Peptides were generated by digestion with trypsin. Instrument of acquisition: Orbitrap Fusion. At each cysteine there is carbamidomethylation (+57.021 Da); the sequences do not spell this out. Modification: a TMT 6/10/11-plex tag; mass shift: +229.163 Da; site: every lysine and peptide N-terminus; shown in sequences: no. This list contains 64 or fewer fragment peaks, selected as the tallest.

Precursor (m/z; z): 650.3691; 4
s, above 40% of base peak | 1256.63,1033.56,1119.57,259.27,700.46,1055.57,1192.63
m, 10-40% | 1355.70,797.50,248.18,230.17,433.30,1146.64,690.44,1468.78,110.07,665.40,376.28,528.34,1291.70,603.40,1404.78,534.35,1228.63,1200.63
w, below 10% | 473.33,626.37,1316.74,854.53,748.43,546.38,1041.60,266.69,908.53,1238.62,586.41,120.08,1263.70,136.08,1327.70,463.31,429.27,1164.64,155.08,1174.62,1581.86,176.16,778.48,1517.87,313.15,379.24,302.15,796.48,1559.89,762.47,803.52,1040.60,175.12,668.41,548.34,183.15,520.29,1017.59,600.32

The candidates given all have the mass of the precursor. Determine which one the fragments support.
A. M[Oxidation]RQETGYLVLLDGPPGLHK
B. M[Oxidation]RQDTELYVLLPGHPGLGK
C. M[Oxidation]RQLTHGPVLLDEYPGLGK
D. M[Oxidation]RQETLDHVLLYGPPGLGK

Choice D, M[Oxidation]RQETLDHVLLYGPPGLGK.

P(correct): 0.99
Ion assignments:
- y1, 376.28
- y2, 433.30
- y3, 546.38
- y4, 603.40
- y5, 700.46
- y6, 797.50
- y7, 854.53
- y8, 1017.59
- b7, 1119.57
- b8, 1256.63
- b9, 1355.70
- b10, 1468.78
- b11, 1581.86
- b7-64, 1055.57
- b8-64, 1192.63
- b8-18, 1238.62
- b9-64, 1291.70
- b10-64, 1404.78
- b11-64, 1517.87
- a8, 1228.63
- a9, 1327.70
- int. GP, 155.08
- imm(H), 110.07
- imm(Y), 136.08
- whole tag, 230.17